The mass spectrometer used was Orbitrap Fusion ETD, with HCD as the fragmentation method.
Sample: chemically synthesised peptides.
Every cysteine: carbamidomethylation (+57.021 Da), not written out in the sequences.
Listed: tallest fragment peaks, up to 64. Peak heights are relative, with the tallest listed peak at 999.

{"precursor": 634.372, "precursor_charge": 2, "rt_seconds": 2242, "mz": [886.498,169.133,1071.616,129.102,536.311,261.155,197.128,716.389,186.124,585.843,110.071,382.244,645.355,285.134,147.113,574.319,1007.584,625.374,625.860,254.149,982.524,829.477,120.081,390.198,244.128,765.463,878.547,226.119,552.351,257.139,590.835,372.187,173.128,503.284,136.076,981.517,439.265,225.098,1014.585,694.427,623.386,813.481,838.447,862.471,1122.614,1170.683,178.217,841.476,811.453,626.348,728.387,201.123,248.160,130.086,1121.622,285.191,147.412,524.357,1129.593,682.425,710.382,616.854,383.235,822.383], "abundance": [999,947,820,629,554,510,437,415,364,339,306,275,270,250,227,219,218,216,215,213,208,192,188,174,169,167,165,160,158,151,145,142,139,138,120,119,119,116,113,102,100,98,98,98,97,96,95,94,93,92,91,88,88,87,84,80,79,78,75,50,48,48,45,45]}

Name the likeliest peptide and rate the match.
PVGKGLAAALENK (confidence 0.99)

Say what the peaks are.
129.102 y1-H2O | 130.086 y1-NH3 | 147.113 y1 | 169.133 a2 | 186.124 internal GK | 197.128 b2 | 244.128 y2-NH3 | 254.149 b3 | 261.155 y2 | 285.191 internal VGK | 372.187 y3-H2O | 382.244 b4 | 383.235 b9^2 | 390.198 y3 | 439.265 b5 | 503.284 y4 | 524.357 a6 | 536.311 y11^2 | 552.351 b6 | 574.319 y5 | 585.843 y12^2 | 623.386 b7 | 625.860 parent-NH3^2 | 645.355 y6 | 694.427 b8 | 716.389 y7 | 765.463 b9 | 829.477 y8 | 878.547 b10 | 886.498 y9 | 1007.584 b11 | 1014.585 y10 | 1071.616 y11 | 1121.622 b12 | 1122.614 b12 13C | 1170.683 y12

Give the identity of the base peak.
The peak at m/z 886.498 is assigned to y9, which represents the last 9 residues (GLAAALENK), charge 1+.

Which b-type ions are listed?
b2, b3, b4, b5, b6, b7, b8, b9, b10, b11 and b12.

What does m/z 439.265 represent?
It is b5 at m/z 439.265: the first 5 residues (PVGKG), charge 1+.